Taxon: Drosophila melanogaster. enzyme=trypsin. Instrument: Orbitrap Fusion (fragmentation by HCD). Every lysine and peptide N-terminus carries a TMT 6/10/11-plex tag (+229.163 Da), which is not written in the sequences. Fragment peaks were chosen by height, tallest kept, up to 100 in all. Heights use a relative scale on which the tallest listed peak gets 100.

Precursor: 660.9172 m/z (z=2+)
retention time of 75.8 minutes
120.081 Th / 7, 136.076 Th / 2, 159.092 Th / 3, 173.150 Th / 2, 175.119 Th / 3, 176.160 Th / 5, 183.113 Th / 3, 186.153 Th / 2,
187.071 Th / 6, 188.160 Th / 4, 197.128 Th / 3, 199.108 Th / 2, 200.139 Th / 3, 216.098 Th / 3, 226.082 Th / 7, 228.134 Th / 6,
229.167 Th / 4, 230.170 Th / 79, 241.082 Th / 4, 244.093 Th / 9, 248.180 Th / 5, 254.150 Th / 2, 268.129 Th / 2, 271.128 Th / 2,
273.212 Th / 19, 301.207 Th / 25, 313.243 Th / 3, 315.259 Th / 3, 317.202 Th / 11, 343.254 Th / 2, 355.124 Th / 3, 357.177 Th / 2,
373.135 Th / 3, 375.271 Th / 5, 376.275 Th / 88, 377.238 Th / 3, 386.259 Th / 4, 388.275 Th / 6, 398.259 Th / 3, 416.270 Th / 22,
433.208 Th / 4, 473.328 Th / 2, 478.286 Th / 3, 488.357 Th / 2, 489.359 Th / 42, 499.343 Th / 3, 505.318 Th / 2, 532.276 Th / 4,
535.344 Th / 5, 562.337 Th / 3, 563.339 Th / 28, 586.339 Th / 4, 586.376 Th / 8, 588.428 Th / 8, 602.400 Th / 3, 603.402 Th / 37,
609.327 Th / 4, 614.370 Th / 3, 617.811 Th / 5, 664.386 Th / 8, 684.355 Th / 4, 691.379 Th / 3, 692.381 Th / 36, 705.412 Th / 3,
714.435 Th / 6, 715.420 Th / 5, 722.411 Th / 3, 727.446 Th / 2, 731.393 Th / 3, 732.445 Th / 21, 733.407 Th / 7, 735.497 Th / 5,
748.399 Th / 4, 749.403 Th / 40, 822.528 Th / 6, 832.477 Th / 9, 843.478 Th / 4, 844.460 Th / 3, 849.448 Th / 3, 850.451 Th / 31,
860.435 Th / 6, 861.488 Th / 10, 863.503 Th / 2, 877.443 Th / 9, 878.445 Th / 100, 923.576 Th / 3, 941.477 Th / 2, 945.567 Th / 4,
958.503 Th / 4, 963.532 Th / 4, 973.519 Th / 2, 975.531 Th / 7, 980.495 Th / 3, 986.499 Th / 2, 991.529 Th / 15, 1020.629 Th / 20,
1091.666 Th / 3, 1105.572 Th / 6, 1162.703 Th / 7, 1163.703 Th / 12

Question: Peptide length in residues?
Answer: A total of 8 residues.

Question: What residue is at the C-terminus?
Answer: Lysine, written K.

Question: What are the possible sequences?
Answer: APTSFVIK (99%)

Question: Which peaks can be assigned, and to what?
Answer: 376.275 [y1]; 489.359 [y2]; 588.428 [y3]; 735.497 [y4]; 822.528 [y5]; 923.576 [y6]; 1020.629 [y7]; 301.207 [b1]; 398.259 [b2]; 586.339 [b4]; 733.407 [b5]; 832.477 [b6]; 945.567 [b7]; 273.212 [a1]; 705.412 [a5]; 433.208 [int PTSF]; 532.276 [int PTSFV]; 120.081 [imm(F)]; 230.170 [cleaved tag]

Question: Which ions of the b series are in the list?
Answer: b1, b2, b4, b5, b6 and b7.

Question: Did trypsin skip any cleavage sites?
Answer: None present.